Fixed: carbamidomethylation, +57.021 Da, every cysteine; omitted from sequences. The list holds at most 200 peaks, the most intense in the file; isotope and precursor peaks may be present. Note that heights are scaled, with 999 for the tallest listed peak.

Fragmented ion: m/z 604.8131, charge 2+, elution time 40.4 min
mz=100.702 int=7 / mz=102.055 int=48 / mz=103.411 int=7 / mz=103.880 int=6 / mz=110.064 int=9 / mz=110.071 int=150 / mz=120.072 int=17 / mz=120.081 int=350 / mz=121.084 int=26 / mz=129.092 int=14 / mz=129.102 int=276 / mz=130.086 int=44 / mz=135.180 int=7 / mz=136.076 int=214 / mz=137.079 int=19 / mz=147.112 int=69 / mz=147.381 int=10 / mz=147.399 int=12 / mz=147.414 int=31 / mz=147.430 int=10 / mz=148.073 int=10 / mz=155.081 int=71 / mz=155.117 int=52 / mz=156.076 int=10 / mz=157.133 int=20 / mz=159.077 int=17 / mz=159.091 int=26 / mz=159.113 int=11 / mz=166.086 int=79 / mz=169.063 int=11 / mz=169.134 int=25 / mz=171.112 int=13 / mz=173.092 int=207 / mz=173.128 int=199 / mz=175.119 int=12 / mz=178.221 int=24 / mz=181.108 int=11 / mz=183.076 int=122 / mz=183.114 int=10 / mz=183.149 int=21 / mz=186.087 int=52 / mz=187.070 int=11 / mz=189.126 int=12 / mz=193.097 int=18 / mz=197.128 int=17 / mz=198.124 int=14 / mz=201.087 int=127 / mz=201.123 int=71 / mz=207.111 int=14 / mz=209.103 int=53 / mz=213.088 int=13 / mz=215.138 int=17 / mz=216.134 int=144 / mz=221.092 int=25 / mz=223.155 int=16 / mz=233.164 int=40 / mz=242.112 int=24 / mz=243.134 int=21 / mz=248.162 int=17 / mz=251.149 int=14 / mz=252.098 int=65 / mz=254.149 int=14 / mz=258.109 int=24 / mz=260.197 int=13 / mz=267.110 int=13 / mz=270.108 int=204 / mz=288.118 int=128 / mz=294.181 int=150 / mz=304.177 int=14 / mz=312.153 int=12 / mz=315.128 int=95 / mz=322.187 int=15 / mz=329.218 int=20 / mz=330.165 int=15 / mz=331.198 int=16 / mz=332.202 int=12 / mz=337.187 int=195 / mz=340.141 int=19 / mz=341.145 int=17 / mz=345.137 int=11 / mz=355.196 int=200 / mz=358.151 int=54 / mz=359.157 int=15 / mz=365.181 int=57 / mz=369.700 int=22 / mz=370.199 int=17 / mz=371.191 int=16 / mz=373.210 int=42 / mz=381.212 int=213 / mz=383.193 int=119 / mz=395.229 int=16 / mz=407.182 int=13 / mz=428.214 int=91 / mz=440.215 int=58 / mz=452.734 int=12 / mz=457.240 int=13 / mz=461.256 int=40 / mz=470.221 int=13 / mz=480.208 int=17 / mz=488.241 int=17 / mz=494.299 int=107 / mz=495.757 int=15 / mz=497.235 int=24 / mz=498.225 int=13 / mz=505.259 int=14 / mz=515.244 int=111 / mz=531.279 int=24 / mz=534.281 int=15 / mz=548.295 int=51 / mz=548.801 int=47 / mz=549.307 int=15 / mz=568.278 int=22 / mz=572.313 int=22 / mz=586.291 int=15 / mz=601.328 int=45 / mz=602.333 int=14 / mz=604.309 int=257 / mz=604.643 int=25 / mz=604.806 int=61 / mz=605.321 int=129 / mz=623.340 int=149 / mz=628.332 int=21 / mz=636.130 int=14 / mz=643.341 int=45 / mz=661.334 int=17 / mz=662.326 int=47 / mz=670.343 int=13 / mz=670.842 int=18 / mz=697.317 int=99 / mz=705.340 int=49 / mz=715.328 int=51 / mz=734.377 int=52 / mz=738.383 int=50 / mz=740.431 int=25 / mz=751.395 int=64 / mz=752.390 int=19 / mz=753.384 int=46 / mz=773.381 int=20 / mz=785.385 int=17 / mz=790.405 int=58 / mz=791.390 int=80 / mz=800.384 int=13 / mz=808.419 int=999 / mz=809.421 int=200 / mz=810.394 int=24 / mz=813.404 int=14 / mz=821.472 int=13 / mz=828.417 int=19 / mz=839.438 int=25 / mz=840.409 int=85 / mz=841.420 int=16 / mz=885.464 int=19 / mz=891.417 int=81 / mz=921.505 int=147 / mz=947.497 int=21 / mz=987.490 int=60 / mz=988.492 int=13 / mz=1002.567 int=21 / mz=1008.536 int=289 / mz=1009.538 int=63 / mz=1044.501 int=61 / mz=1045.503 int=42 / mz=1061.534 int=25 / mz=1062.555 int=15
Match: EASIGQELSKF - firm
Elemental formula: C53H85N13O19
Calculated mass: 1207.6085 Da
Intensity explained: 56%
Bonds covered: 9 of 10
Measured neutral mass: 1207.612 Da
Residues the ladder does not order: E1-A2
Fragment matches: 102.055 a1, 120.081 imm F, 121.084 imm F iso1, 148.073 y1-H2O, 159.077 internal AS, 166.086 y1, 171.112 internal IG, 173.092 a2, 173.128 internal SI-CO, 183.076 b2-H2O, 183.114 internal SI-H2O, 186.087 internal GQ, 198.124 internal SK-H2O, 201.087 b2, 201.123 internal SI, 215.138 internal EL-CO, 216.134 internal SK, 243.134 internal EL, 258.109 internal QE, 270.108 b3-H2O, 288.118 b3, 294.181 y2, 312.153 internal ELS-H2O, 315.128 internal GQE, 329.218 internal LSK, 330.165 internal ELS, 371.191 internal QEL, 381.212 y3, 383.193 b4-H2O, 428.214 internal IGQE, 440.215 b5-H2O, 461.256 y8^2+, 494.299 y4, 531.279 y10-H2O^2+, 568.278 b6-H2O, 586.291 b6, 604.806 precursor^2+, 623.340 y5, 697.317 b7-H2O, 715.328 b7, 734.377 y6-NH3, 751.395 y6, 752.390 y6 iso1, 790.405 y7-H2O, 791.390 y7-NH3, 808.419 y7, 809.421 y7 iso1, 810.394 b8-H2O, 828.417 b8, 921.505 y8, 1008.536 y9, 1009.538 y9 iso1, 1062.555 y10-NH3

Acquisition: Sample conditions: run type: standard; material: synthetic tryptic peptide pool. Instrument: Orbitrap Fusion ETD (fragmentation by HCD). Origin: chemical peptide synthesis.